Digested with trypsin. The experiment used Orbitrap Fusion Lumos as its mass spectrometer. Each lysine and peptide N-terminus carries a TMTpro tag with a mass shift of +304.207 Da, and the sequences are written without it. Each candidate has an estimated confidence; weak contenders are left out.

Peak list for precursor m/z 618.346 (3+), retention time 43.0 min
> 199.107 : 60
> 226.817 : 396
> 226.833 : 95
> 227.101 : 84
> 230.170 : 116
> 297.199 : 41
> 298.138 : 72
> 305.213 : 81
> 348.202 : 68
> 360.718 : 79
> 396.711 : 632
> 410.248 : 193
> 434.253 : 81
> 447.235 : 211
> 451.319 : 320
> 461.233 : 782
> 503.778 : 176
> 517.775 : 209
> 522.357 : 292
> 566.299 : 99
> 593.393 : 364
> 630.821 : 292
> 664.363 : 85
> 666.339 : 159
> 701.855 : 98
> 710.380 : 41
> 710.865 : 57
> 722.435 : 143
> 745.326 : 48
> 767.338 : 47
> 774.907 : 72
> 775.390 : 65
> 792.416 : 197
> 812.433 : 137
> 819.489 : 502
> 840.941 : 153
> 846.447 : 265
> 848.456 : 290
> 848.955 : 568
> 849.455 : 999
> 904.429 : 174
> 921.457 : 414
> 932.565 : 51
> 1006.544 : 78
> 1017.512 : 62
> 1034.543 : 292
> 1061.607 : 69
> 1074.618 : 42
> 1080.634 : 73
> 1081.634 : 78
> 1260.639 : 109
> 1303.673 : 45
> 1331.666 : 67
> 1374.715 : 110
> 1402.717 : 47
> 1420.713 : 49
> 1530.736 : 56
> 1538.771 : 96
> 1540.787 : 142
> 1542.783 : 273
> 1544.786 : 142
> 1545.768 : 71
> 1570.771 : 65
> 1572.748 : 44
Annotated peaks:
451.319: y1 +K
522.357: y2 +A
593.393: y3 +A
297.199: y3 2+
722.435: y4 +E
819.489: y5 +P
410.248: y5 2+
932.565: y6 +I
1061.607: y7 +E
434.253: b1 +E
792.416: b4 +RSD
396.711: b4 2+
921.457: b5 +E
461.233: b5 2+
1034.543: b6 +I
517.775: b6 2+
566.299: b7 2+ +P
1260.639: b8 +E
630.821: b8 2+
1331.666: b9 +A
666.339: b9 2+
1402.717: b10 +A
701.855: b10 2+
775.390: b4-NH3
904.429: b5-NH3
1017.512: b6-NH3
1006.544: a6
1303.673: a9
1374.715: a10
199.107: internal-PE-CO
227.101: internal-PE
298.138: internal-PEA
305.213: cleaved tag
Ranking:
* ERSDEIPEAAK | 0.99
Matched intensity: 56%
Backbone bonds with an ion: 8 of 10
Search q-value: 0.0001
Measured neutral mass: 1852.016 Da
Order not fixed by the main ion series: R2-D4